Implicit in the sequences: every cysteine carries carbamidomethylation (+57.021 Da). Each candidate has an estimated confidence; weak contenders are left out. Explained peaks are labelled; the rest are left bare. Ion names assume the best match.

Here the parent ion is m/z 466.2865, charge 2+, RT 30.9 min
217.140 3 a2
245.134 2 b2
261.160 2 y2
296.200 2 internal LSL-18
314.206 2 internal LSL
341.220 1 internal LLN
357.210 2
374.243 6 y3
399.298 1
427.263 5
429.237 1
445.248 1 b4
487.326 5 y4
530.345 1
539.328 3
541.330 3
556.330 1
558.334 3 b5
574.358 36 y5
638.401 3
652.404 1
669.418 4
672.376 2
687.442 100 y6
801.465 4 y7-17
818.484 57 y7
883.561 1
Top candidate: LMLSLLNK (confident, 99%)
Modifications: none
Monoisotopic mass: 930.5572 Da
Mass error: +1.3 ppm
Intensity explained: 88%
Measured neutral mass: 930.558 Da

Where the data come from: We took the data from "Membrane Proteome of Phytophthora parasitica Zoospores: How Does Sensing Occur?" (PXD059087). Taxon: Phytophthora nicotianae. Experimental condition: material: zoospore flagella membrane fraction; time: zoospore stage; medium: V8 liquid medium, then 2% water agar for 7 days, zoospores released in water; extract: membrane-enriched (Mem-PER), SDS-PAGE gel band in-gel tryptic digest. The proteins were cleaved with trypsin. The instrument in this experiment was timsTOF Pro.